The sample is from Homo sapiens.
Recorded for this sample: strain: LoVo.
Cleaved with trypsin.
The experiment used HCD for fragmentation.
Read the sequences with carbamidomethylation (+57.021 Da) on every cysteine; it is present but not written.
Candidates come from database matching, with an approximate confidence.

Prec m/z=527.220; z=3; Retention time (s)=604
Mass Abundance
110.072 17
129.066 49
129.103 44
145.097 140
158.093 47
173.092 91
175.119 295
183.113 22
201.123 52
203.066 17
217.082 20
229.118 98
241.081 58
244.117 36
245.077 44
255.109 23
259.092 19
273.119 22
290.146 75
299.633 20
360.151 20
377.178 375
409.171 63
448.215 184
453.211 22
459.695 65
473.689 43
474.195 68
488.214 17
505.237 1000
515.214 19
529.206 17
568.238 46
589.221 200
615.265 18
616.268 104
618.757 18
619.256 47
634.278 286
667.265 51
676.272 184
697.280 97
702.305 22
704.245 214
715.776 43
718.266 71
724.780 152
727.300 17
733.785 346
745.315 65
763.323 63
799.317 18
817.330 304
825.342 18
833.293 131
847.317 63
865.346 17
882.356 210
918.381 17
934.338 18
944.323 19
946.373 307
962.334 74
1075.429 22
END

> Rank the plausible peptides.
* IDDRDSDEEGASDR | 0.99

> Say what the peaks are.
y5 505.237, y3 377.178, y13 2+ 733.785, b8 946.373, b7 817.330, y1 175.119, y6 634.278, y4 448.215, y12 2+ 676.272, y13-H2O 2+ 724.780, y6-H2O 616.268, b2 229.118, y2 290.146, DRDS internal 474.195, y7-H2O 745.315, b7 2+ 409.171, y7 763.323, EE-H2O internal 241.081, a2 201.123, y12-H2O 2+ 667.265, GA internal 129.066, y1-NH3 158.093, DE internal 245.077, b8 2+ 473.689, y5-H2O 2+ 244.117, b6 702.305, y2-NH3 273.119, DE-CO internal 217.082, y3-NH3 360.151, EE internal 259.092, y11 2+ 618.757, b7-H2O 799.317, DS internal 203.066, b9-H2O 2+ 529.206, a8 918.381, y5-NH3 488.214

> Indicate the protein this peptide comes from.
ATP-dependent RNA helicase DDX54 (DDX54, Q8TDD1), residues 777 to 790.

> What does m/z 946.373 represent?
Peak m/z 946.373 -> b8: the first 8 residues (IDDRDSDE), charge 1+.

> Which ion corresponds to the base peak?
m/z 505.237 is assigned as y5, that is, the last 5 residues (GASDR), charge 1+.